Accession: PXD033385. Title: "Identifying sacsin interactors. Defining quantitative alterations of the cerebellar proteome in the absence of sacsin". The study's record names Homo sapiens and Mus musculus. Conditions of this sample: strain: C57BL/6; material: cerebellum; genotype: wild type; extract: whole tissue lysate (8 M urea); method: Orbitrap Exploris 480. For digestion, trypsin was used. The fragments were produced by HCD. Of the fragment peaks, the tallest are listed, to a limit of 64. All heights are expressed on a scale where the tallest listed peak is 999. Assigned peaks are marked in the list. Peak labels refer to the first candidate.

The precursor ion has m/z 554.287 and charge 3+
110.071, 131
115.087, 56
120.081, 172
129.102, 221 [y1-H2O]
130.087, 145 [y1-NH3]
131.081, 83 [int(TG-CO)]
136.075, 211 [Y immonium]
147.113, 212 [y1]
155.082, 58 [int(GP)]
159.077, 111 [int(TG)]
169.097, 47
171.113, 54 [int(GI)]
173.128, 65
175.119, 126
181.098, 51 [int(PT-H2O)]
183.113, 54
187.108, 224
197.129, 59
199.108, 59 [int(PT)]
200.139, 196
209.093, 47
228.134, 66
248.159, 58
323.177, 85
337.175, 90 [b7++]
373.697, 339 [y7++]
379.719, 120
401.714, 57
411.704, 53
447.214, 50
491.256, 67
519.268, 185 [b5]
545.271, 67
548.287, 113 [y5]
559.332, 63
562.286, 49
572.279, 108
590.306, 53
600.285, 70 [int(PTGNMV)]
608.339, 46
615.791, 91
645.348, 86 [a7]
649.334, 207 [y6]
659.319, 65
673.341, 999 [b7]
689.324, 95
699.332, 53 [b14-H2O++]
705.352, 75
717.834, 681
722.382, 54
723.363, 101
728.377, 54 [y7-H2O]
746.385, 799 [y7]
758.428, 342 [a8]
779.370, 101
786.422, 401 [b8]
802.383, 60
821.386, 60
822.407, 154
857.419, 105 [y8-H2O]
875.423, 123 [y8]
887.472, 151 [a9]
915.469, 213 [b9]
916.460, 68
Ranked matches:
  ARAYGPGIEPTGNMVK: 99%
Calculated mass: 1659.8403 Da | Matched intensity: 60% | Cleavages seen: 7 of 15 | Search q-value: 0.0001 | Neutral mass: 1659.839 Da | Residues the ladder does not order: A1-G5, P6-G7, G12-V15